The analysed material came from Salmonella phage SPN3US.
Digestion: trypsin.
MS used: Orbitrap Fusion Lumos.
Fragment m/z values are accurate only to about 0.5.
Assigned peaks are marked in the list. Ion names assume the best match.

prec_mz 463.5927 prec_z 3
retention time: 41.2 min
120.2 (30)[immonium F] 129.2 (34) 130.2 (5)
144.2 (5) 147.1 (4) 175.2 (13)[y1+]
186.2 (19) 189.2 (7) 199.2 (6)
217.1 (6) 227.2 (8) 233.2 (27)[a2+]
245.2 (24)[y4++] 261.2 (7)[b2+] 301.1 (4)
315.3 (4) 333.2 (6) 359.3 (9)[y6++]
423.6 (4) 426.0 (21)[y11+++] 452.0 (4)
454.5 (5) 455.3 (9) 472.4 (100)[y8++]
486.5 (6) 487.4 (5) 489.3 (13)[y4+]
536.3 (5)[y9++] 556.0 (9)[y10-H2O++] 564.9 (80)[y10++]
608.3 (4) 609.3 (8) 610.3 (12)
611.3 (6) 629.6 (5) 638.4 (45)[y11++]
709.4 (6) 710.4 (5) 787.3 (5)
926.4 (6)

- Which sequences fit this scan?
  LFGKPEIDGTRR, 0.99

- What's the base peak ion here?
  m/z 472.4 is labelled y8++, which refers to the last 8 residues (PEIDGTRR), charge 2+.

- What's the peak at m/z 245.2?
  The peak at m/z 245.2 comes from y4++, that is, the last 4 residues (GTRR), charge 2+.